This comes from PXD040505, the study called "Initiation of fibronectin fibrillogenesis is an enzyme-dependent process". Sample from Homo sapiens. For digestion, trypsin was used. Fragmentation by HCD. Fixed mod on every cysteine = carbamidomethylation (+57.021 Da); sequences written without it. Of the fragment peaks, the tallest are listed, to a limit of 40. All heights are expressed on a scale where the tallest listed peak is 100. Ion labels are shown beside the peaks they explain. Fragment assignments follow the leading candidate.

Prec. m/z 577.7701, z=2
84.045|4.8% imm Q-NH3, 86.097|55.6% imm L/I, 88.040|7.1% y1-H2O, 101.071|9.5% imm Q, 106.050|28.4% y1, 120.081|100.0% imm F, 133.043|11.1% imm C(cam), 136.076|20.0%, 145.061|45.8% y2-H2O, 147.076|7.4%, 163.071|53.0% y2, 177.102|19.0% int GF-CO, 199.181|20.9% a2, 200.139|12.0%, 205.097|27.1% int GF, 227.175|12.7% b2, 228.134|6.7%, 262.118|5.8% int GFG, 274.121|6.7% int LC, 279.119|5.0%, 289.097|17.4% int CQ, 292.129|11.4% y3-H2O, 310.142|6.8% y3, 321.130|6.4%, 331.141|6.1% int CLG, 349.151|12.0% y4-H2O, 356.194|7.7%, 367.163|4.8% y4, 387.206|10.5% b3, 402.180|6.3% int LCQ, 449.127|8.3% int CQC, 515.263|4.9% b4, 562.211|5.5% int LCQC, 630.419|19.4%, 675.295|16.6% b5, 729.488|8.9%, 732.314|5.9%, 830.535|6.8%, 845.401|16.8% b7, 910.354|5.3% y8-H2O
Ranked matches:
1) LLCQCLGFGS, firm, 99%
Modifications: only the fixed ones | Elemental formula: C49H79N13O15S2 | Monoisotopic mass: 1153.5260 Da | Mass error: -0.3 ppm | Intensity explained: 84% | Bonds covered: 8 of 9 | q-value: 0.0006 | Protein: Fibronectin (FN1, P02751) | Protein positions: 2322-2331 | Species: Homo sapiens | Stretches of unproven order: none